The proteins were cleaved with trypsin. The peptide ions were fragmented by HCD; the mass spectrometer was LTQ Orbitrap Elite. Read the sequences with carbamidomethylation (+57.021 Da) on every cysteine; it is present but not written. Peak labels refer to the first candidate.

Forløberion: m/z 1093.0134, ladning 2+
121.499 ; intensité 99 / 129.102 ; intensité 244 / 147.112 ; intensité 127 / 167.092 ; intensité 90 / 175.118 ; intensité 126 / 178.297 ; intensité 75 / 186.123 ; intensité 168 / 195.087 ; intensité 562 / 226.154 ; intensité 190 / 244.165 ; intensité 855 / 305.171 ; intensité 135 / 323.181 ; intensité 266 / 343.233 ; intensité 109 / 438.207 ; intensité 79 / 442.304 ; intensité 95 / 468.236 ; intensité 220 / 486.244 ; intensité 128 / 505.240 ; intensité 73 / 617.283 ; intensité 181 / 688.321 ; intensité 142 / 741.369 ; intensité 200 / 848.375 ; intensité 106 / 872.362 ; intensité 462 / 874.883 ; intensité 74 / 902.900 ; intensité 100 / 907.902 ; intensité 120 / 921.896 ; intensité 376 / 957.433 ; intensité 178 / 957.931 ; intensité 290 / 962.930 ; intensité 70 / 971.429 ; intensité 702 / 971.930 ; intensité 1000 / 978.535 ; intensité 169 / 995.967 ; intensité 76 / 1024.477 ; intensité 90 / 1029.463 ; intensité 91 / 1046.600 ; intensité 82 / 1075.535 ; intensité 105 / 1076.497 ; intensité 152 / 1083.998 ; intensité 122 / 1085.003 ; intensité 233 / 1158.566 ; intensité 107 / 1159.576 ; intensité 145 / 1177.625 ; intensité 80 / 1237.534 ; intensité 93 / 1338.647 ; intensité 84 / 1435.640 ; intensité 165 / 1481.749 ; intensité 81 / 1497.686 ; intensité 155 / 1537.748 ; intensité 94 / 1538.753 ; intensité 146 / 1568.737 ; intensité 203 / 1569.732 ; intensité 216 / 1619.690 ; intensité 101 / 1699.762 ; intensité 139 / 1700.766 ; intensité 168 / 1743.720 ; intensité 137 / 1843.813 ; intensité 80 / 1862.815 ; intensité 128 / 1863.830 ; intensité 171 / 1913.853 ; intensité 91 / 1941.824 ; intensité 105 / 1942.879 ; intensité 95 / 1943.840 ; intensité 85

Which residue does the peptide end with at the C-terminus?
Lysine (K)

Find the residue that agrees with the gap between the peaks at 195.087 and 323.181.
The observed gap, 128.094, agrees with the residue mass of lysine (K), 128.095.

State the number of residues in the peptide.
It contains 18 residues.

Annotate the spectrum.
129.10	y1-H2O
147.11	y1
167.09	a2
186.12	GK internal
195.09	b2
226.15	y2-H2O
244.17	y2
305.17	b3-H2O
323.18	b3
343.23	y3
442.30	y4
468.24	b4-H2O
486.24	b4
617.28	b5
688.32	b6
872.36	b14 2+
921.90	b15 2+
971.43	b16 2+
971.93	b16 2+ iso1
995.97	y16 2+
1024.48	y17 2+
1046.60	y9
1084.00	p-H2O 2+
1177.63	y10
1497.69	y12
1568.74	y13
1569.73	y13 iso1
1699.76	y14
1700.77	y14 iso1
1743.72	b14
1862.82	y15
1863.83	y15 iso1

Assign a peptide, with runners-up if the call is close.
HGKYMACCMLYRGDVVPK
Probability correct: 0.99

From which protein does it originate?
Tubulin alpha-8 chain (Tuba8, Q9JJZ2), residues 309 to 326; it is shared, with other genes numbering 2.

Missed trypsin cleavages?
Yes, 2: after K3 and R12.